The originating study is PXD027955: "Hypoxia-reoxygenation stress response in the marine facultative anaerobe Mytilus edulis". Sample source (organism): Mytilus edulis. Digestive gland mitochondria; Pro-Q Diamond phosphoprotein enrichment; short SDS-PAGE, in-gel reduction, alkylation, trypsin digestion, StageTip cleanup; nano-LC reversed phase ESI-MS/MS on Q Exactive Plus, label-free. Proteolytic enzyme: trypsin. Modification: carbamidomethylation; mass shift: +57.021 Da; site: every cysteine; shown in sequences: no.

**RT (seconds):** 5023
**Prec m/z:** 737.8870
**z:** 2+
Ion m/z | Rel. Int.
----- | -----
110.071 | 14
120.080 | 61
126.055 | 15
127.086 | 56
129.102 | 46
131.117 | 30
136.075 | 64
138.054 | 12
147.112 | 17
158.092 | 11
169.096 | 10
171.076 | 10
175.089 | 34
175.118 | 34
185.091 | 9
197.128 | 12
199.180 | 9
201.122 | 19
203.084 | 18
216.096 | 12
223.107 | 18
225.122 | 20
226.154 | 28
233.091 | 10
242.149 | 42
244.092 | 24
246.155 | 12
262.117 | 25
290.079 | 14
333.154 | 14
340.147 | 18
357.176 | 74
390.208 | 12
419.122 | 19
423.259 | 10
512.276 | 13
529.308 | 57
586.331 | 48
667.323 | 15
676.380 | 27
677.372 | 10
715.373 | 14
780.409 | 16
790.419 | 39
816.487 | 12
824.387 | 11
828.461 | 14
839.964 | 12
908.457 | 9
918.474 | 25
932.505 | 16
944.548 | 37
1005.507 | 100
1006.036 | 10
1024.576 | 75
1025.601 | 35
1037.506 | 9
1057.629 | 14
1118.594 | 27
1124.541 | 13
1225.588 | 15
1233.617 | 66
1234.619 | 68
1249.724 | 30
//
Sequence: LQDISQNFPSVAR
P(correct): 99%
Runners-up: -
Elemental formula: C64H103N19O21 | Theoretical neutral mass: 1473.7576 Da | Precursor mass error: +1.3 ppm | Share of listed intensity explained: 42% | Cleavages seen: 9 of 12 | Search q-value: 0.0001 | Protein: HUGT (MEDL_42538, A0A8S3T7P7) | Residues: 301-313 | Neutral mass: 1473.759 Da | Residues whose order the peaks leave open: L1-Q2, P9-V11
Fragment annotation:
175.118 → y1
246.155 → y2
529.308 → y5
676.380 → y6
790.419 → y7
918.474 → y8
1005.507 → y9
1118.594 → y10
1233.617 → y11
242.149 → b2
357.176 → b3
158.092 → y1-NH3
512.276 → y5-NH3
225.122 → b2-NH3
340.147 → b3-NH3
120.080 → immonium F
1234.619 → y11 M+1
Further peaks fit a co-eluting peptide: YSTSEQLEDLYK [z=2] - y1 147.112, y3 423.259, y5 667.323, y6 780.409, y8 1037.506, y9 1124.541, y10 1225.588